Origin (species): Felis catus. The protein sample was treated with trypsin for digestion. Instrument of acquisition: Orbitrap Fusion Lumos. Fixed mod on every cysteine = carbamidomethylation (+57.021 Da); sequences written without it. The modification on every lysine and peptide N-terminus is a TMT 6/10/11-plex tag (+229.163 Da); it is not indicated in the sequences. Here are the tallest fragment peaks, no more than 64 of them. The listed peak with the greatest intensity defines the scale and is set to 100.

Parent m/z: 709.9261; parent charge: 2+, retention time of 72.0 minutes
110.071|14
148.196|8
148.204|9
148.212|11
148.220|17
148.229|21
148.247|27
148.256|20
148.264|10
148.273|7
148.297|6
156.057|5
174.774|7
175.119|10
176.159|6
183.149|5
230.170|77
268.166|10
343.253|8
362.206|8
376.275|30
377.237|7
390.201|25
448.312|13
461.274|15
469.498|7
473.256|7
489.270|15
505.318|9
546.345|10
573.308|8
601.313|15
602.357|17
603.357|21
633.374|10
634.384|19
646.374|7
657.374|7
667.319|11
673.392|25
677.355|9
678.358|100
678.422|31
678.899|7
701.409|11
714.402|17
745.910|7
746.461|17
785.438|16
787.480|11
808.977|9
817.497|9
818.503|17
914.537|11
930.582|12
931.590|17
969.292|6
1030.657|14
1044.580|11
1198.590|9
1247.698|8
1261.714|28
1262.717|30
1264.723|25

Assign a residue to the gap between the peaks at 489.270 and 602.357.
The observed gap, 113.087, agrees with the residue mass of leucine or isoleucine (L/I), 113.084.

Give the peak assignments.
376.275 [y1] | 505.318 [y2] | 633.374 [y3] | 746.461 [y4] | 817.497 [y5] | 930.582 [y6] | 390.201 [b1] | 489.270 [b2] | 602.357 [b3] | 673.392 [b4] | 914.537 [b6] | 362.206 [a1] | 461.274 [a2] | 701.409 [p-NH3^2] | 230.170 [whole tag]

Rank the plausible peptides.
CVIALQEK
Estimated confidence: 0.99

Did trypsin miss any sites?
Missed cleavages: none.